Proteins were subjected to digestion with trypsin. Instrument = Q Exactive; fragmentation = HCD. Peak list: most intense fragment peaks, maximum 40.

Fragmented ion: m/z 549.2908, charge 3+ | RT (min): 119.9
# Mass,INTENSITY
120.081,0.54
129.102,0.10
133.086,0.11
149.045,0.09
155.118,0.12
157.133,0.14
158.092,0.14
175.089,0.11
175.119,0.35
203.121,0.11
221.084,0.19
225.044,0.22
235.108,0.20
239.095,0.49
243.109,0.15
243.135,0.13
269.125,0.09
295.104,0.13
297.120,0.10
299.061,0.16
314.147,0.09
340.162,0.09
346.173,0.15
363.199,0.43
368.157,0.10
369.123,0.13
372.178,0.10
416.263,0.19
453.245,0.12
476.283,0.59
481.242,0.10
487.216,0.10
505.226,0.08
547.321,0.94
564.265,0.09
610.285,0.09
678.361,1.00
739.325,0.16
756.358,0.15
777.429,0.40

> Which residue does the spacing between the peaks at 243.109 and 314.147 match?
gap=71.038; residue=alanine (A); residue mass=71.037

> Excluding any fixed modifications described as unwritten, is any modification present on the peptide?
No, there is none to report.

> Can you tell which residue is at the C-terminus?
R (arginine).

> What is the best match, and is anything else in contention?
AGNAALEEIVMAISTR 99%

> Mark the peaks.
y6 (678.361), y5 (547.321), y4 (476.283), y3 (363.199), y7 (777.429), y1 (175.119), b8-NH3 (739.325), y3-NH3 (346.173), b8 (756.358), b3 (243.109), y1-NH3 (158.092), int. LE (243.135), b4-NH3 (297.120), b6-NH3 (481.242), int. LEE (372.178), b5-NH3 (368.157), b4 (314.147), b7-NH3 (610.285)

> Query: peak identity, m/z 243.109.
It is b3 at m/z 243.109: the first 3 residues (AGN), charge 1+.

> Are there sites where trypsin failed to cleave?
No missed sites.